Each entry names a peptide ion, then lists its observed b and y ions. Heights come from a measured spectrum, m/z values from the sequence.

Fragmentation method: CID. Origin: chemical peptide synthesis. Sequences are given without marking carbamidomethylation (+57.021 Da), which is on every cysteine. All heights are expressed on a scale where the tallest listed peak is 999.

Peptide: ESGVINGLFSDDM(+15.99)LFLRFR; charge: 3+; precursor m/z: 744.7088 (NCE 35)
mass: 322.187 i: 20 ion: y2 / mass: 373.172 i: 20 ion: b4 / mass: 486.256 i: 10 ion: b5 / mass: 557.297 i: 20 ion: y8++ / mass: 614.811 i: 40 ion: y9++ / mass: 658.327 i: 60 ion: y10++
mass: 731.861 i: 170 ion: y11++ / mass: 788.403 i: 60 ion: y12++ / mass: 816.914 i: 340 ion: y13++ / mass: 873.935 i: 979 ion: y14++ / mass: 930.477 i: 999 ion: y15++ / mass: 955.969 i: 20 ion: b17++
mass: 980.011 i: 20 ion: y16++ / mass: 1008.522 i: 110 ion: y17++

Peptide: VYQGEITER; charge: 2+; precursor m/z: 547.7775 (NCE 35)
mass: 175.119 i: 30 ion: y1 / mass: 263.139 i: 300 ion: b2 / mass: 304.162 i: 90 ion: y2 / mass: 391.198 i: 280 ion: b3 / mass: 405.209 i: 280 ion: y3 / mass: 416.712 i: 529 ion: y7++
mass: 448.219 i: 50 ion: b4 / mass: 498.243 i: 230 ion: y8++ / mass: 518.293 i: 210 ion: y4 / mass: 577.262 i: 80 ion: b5 / mass: 647.336 i: 110 ion: y5 / mass: 690.346 i: 100 ion: b6
mass: 704.357 i: 999 ion: y6 / mass: 791.393 i: 40 ion: b7 / mass: 832.416 i: 809 ion: y7 / mass: 920.436 i: 30 ion: b8 / mass: 995.479 i: 30 ion: y8

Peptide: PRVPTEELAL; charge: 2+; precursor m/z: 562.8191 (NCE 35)
mass: 203.139 i: 60 ion: y2 / mass: 254.161 i: 20 ion: b2 / mass: 316.223 i: 10 ion: y3 / mass: 353.230 i: 30 ion: b3 / mass: 405.211 i: 100 ion: b7++ / mass: 461.753 i: 500 ion: b8++
mass: 497.272 i: 999 ion: b9++ / mass: 551.330 i: 20 ion: b5 / mass: 680.373 i: 50 ion: b6 / mass: 772.409 i: 30 ion: y7 / mass: 809.415 i: 110 ion: b7 / mass: 871.477 i: 10 ion: y8
mass: 922.499 i: 210 ion: b8 / mass: 993.536 i: 70 ion: b9

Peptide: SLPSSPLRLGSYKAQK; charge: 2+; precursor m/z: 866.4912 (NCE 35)
mass: 275.171 i: 10 ion: y2 / mass: 346.208 i: 60 ion: y3 / mass: 472.240 i: 10 ion: b5 / mass: 474.303 i: 30 ion: y4 / mass: 629.843 i: 60 ion: b12++ / mass: 630.875 i: 30 ion: y11++
mass: 637.367 i: 40 ion: y5 / mass: 674.391 i: 40 ion: y12++ / mass: 693.891 i: 220 ion: b13++ / mass: 724.399 i: 140 ion: y6 / mass: 729.409 i: 140 ion: b14++ / mass: 766.433 i: 999 ion: y14++
mass: 781.420 i: 70 ion: y7 / mass: 793.438 i: 260 ion: b15++ / mass: 822.975 i: 30 ion: y15++ / mass: 838.478 i: 60 ion: b8 / mass: 894.504 i: 20 ion: y8 / mass: 951.562 i: 30 ion: b9
mass: 1008.584 i: 30 ion: b10 / mass: 1050.605 i: 20 ion: y9 / mass: 1095.616 i: 40 ion: b11 / mass: 1258.679 i: 80 ion: b12 / mass: 1260.742 i: 90 ion: y11 / mass: 1347.774 i: 20 ion: y12
mass: 1386.774 i: 160 ion: b13 / mass: 1434.806 i: 20 ion: y13 / mass: 1457.811 i: 100 ion: b14 / mass: 1531.859 i: 40 ion: y14

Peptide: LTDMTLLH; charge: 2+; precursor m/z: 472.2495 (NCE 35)
mass: 156.077 i: 30 ion: y1 / mass: 215.139 i: 300 ion: b2 / mass: 269.161 i: 40 ion: y2 / mass: 330.166 i: 90 ion: b3 / mass: 382.245 i: 130 ion: y3 / mass: 415.707 i: 60 ion: y7++
mass: 461.206 i: 50 ion: b4 / mass: 483.293 i: 170 ion: y4 / mass: 562.254 i: 30 ion: b5 / mass: 614.333 i: 150 ion: y5 / mass: 675.338 i: 20 ion: b6 / mass: 729.360 i: 999 ion: y6
mass: 788.422 i: 20 ion: b7 / mass: 830.408 i: 150 ion: y7

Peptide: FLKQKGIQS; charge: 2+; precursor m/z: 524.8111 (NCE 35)
mass: 234.108 i: 64 ion: y2 / mass: 259.160 i: 21 ion: b4++ / mass: 261.160 i: 215 ion: b2 / mass: 347.193 i: 21 ion: y3 / mass: 389.255 i: 75 ion: b3 / mass: 394.735 i: 999 ion: y7++
mass: 404.214 i: 21 ion: y4 / mass: 408.261 i: 54 ion: b7++ / mass: 451.277 i: 365 ion: y8++ / mass: 472.290 i: 75 ion: b8++ / mass: 517.313 i: 279 ion: b4 / mass: 532.309 i: 193 ion: y5
mass: 645.408 i: 161 ion: b5 / mass: 660.367 i: 311 ion: y6 / mass: 702.430 i: 11 ion: b6 / mass: 788.462 i: 677 ion: y7 / mass: 901.547 i: 21 ion: y8

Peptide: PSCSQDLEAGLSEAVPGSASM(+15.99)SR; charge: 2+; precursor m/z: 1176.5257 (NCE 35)
mass: 496.218 i: 20 ion: y4 / mass: 560.213 i: 30 ion: b5 / mass: 567.255 i: 10 ion: y5 / mass: 675.240 i: 60 ion: b6 / mass: 711.309 i: 10 ion: y7 / mass: 788.324 i: 40 ion: b7
mass: 808.362 i: 999 ion: y8 / mass: 907.430 i: 80 ion: y9 / mass: 917.367 i: 80 ion: b8 / mass: 978.467 i: 60 ion: y10 / mass: 988.404 i: 50 ion: b9 / mass: 1045.426 i: 20 ion: b10
mass: 1107.510 i: 50 ion: y11 / mass: 1158.510 i: 160 ion: b11 / mass: 1194.542 i: 100 ion: y12 / mass: 1245.542 i: 30 ion: b12 / mass: 1307.626 i: 20 ion: y13 / mass: 1364.647 i: 90 ion: y14
mass: 1374.584 i: 50 ion: b13 / mass: 1435.685 i: 140 ion: y15 / mass: 1445.621 i: 80 ion: b14 / mass: 1544.690 i: 589 ion: b15 / mass: 1564.727 i: 70 ion: y16 / mass: 1641.742 i: 10 ion: b16
mass: 1677.811 i: 60 ion: y17 / mass: 1792.838 i: 20 ion: y18 / mass: 1856.833 i: 10 ion: b19

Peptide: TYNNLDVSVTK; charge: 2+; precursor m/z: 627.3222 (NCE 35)
mass: 248.160 i: 80 ion: y2 / mass: 265.118 i: 190 ion: b2 / mass: 347.229 i: 40 ion: y3 / mass: 379.161 i: 20 ion: b3 / mass: 434.261 i: 320 ion: y4 / mass: 438.245 i: 10 ion: y8++
mass: 493.204 i: 70 ion: b4 / mass: 495.267 i: 100 ion: y9++ / mass: 533.329 i: 140 ion: y5 / mass: 576.798 i: 80 ion: y10++ / mass: 606.288 i: 220 ion: b5 / mass: 648.356 i: 509 ion: y6
mass: 721.315 i: 60 ion: b6 / mass: 761.440 i: 200 ion: y7 / mass: 820.384 i: 70 ion: b7 / mass: 875.483 i: 220 ion: y8 / mass: 907.416 i: 20 ion: b8 / mass: 989.526 i: 999 ion: y9
mass: 1006.484 i: 30 ion: b9 / mass: 1107.532 i: 30 ion: b10

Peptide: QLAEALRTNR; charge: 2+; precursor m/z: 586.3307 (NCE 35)
mass: 175.119 i: 200 ion: y1 / mass: 289.162 i: 400 ion: y2 / mass: 365.720 i: 999 ion: y6++ / mass: 390.210 i: 400 ion: y3 / mass: 391.730 i: 200 ion: b7++ / mass: 465.759 i: 400 ion: y8++
mass: 499.275 i: 599 ion: b9++ / mass: 513.267 i: 799 ion: b5 / mass: 522.301 i: 599 ion: y9++ / mass: 546.311 i: 599 ion: y4 / mass: 659.395 i: 200 ion: y5 / mass: 730.432 i: 400 ion: y6
mass: 782.452 i: 200 ion: b7 / mass: 930.512 i: 200 ion: y8 / mass: 997.543 i: 799 ion: b9 / mass: 1043.596 i: 599 ion: y9

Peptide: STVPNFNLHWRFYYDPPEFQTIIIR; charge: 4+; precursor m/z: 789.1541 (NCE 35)
mass: 288.203 i: 40 ion: y2 / mass: 308.213 i: 10 ion: y5++ / mass: 372.242 i: 10 ion: y6++ / mass: 401.287 i: 110 ion: y3 / mass: 445.777 i: 30 ion: y7++ / mass: 505.756 i: 30 ion: b9++
mass: 514.371 i: 160 ion: y4 / mass: 554.944 i: 20 ion: b13+++ / mass: 558.824 i: 30 ion: y9++ / mass: 598.796 i: 150 ion: b10++ / mass: 607.351 i: 220 ion: y10++ / mass: 609.298 i: 10 ion: b14+++
mass: 615.419 i: 260 ion: y5 / mass: 646.320 i: 20 ion: b6 / mass: 647.641 i: 50 ion: b15+++ / mass: 664.864 i: 30 ion: y11++ / mass: 676.847 i: 30 ion: b11++ / mass: 679.992 i: 70 ion: b16+++
mass: 712.343 i: 50 ion: b17+++ / mass: 715.370 i: 30 ion: y16+++ / mass: 743.477 i: 160 ion: y6 / mass: 746.396 i: 70 ion: y12++ / mass: 750.381 i: 50 ion: b12++ / mass: 755.357 i: 100 ion: b18+++
mass: 760.362 i: 30 ion: b7 / mass: 761.057 i: 160 ion: y17+++ / mass: 798.751 i: 30 ion: y18+++ / mass: 804.380 i: 60 ion: b19+++ / mass: 827.927 i: 150 ion: y13++ / mass: 831.912 i: 30 ion: b13++
mass: 836.766 i: 20 ion: y19+++ / mass: 847.066 i: 170 ion: b20+++ / mass: 873.446 i: 40 ion: b8 / mass: 880.748 i: 320 ion: b21+++ / mass: 885.788 i: 20 ion: y20+++ / mass: 890.546 i: 120 ion: y7
mass: 901.462 i: 10 ion: y14++ / mass: 913.444 i: 110 ion: b14++ / mass: 918.443 i: 130 ion: b22+++ / mass: 923.803 i: 30 ion: y21+++ / mass: 956.154 i: 999 ion: y22+++ / mass: 970.958 i: 509 ion: b15++
mass: 979.512 i: 20 ion: y15++ / mass: 989.176 i: 420 ion: y23+++ / mass: 993.832 i: 110 ion: b24+++ / mass: 1010.505 i: 30 ion: b9 / mass: 1019.588 i: 220 ion: y8 / mass: 1022.859 i: 20 ion: y24+++
mass: 1068.010 i: 10 ion: b17++ / mass: 1116.641 i: 30 ion: y9 / mass: 1132.532 i: 380 ion: b18++ / mass: 1196.585 i: 20 ion: b10 / mass: 1197.623 i: 10 ion: y18++ / mass: 1206.066 i: 60 ion: b19++
mass: 1213.694 i: 50 ion: y10 / mass: 1270.095 i: 30 ion: b20++ / mass: 1320.619 i: 10 ion: b21++ / mass: 1377.161 i: 10 ion: b22++ / mass: 1654.848 i: 20 ion: y13 / mass: 1940.908 i: 10 ion: b15

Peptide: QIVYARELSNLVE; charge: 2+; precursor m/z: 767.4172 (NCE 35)
mass: 247.129 i: 20 ion: y2 / mass: 341.218 i: 10 ion: b3 / mass: 360.213 i: 20 ion: y3 / mass: 474.256 i: 10 ion: y4 / mass: 530.793 i: 10 ion: b9++ / mass: 561.288 i: 30 ion: y5
mass: 575.319 i: 20 ion: b5 / mass: 587.814 i: 250 ion: b10++ / mass: 644.356 i: 999 ion: b11++ / mass: 646.846 i: 10 ion: y11++ / mass: 674.372 i: 50 ion: y6 / mass: 693.891 i: 889 ion: b12++
mass: 703.388 i: 20 ion: y12++ / mass: 731.420 i: 20 ion: b6 / mass: 803.415 i: 10 ion: y7 / mass: 860.462 i: 20 ion: b7 / mass: 959.516 i: 20 ion: y8 / mass: 973.547 i: 130 ion: b8
mass: 1030.553 i: 30 ion: y9 / mass: 1060.579 i: 50 ion: b9 / mass: 1174.621 i: 70 ion: b10 / mass: 1193.616 i: 30 ion: y10 / mass: 1287.706 i: 110 ion: b11 / mass: 1292.684 i: 30 ion: y11

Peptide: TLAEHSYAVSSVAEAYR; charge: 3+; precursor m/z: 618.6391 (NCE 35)
mass: 338.182 i: 140 ion: y2 / mass: 354.687 i: 30 ion: y6++ / mass: 398.203 i: 20 ion: y7++ / mass: 409.219 i: 120 ion: y3 / mass: 437.209 i: 20 ion: b8++ / mass: 441.719 i: 40 ion: y8++
mass: 486.743 i: 90 ion: b9++ / mass: 491.254 i: 20 ion: y9++ / mass: 530.259 i: 50 ion: b10++ / mass: 538.262 i: 360 ion: y4 / mass: 552.278 i: 10 ion: b5 / mass: 573.775 i: 130 ion: b11++
mass: 608.304 i: 30 ion: y11++ / mass: 609.299 i: 999 ion: y5 / mass: 623.309 i: 20 ion: b12++ / mass: 658.828 i: 260 ion: b13++ / mass: 708.367 i: 150 ion: y6 / mass: 723.349 i: 150 ion: b14++
mass: 758.868 i: 260 ion: b15++ / mass: 795.400 i: 90 ion: y7 / mass: 802.373 i: 20 ion: b7 / mass: 820.389 i: 60 ion: y15++ / mass: 840.399 i: 80 ion: b16++ / mass: 873.410 i: 70 ion: b8
mass: 882.432 i: 110 ion: y8 / mass: 972.479 i: 110 ion: b9 / mass: 1059.510 i: 20 ion: b10 / mass: 1146.543 i: 30 ion: b11

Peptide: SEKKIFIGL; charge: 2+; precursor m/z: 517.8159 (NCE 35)
mass: 189.123 i: 310 ion: y2 / mass: 217.082 i: 180 ion: b2 / mass: 302.207 i: 90 ion: y3 / mass: 345.177 i: 30 ion: b3 / mass: 367.216 i: 20 ion: b6++ / mass: 409.779 i: 999 ion: y7++
mass: 423.758 i: 300 ion: b7++ / mass: 449.276 i: 80 ion: y4 / mass: 452.269 i: 120 ion: b8++ / mass: 473.272 i: 70 ion: b4 / mass: 474.300 i: 60 ion: y8++ / mass: 562.360 i: 30 ion: y5
mass: 586.356 i: 210 ion: b5 / mass: 690.455 i: 300 ion: y6 / mass: 733.424 i: 200 ion: b6 / mass: 818.550 i: 420 ion: y7 / mass: 846.508 i: 300 ion: b7 / mass: 903.530 i: 50 ion: b8

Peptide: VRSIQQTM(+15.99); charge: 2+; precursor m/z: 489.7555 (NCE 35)
mass: 166.053 i: 406 ion: y1 / mass: 256.177 i: 220 ion: b2 / mass: 267.101 i: 711 ion: y2 / mass: 343.209 i: 34 ion: b3 / mass: 356.709 i: 17 ion: b6++ / mass: 395.159 i: 525 ion: y3
mass: 407.233 i: 152 ion: b7++ / mass: 440.221 i: 85 ion: y7++ / mass: 456.293 i: 593 ion: b4 / mass: 523.218 i: 237 ion: y4 / mass: 584.352 i: 999 ion: b5 / mass: 636.302 i: 17 ion: y5
mass: 712.410 i: 999 ion: b6 / mass: 723.334 i: 288 ion: y6 / mass: 813.458 i: 880 ion: b7